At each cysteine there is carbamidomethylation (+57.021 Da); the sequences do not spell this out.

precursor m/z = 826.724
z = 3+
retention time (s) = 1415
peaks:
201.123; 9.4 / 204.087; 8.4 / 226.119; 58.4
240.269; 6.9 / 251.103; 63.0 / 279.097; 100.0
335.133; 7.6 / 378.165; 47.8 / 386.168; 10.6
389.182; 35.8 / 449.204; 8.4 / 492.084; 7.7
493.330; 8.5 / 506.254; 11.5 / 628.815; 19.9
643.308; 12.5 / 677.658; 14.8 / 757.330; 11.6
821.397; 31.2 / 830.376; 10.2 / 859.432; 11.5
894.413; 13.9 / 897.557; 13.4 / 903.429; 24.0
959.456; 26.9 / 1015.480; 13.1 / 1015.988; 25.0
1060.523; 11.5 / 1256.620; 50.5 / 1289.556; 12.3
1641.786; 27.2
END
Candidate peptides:
1. DYVAPQYPSSNPTVTNTHQSSGK: 0.90
Mods: none | Formula: C106H160N30O39 | Calculated monoisotopic mass: 2477.1459 Da | Bonds covered: 8 of 22 | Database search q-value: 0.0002 | Protein: Endoribonuclease CG2145 (LOC113518153, A0A6J1WT50) | Location: 126-148 | Organism: Galleria mellonella | Neutral mass: 2477.150 Da | Order not shown by the fragments: D1-Y2, P5-Y7, P8-N11, P12-V14, T15-T17, Q19-K23
Assignments:
201.123 int TV
226.119 int PQ
251.103 a2+
279.097 b2+
378.165 b3+
386.168 int PSSN
389.182 int PQY
449.204 b4+
506.254 y5+
628.815 y12++
643.308 y6+
821.397 y16++
894.413 y17-NH3++
959.456 y9+
1015.480 y19++
1015.988 y19++ isotope
1256.620 y12+
1641.786 y16+

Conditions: The analysed material came from Galleria mellonella. Sample details: material: saliva; time: larva; medium: beeswax. The protease used was trypsin. Mass spectrometer: Q Exactive HF.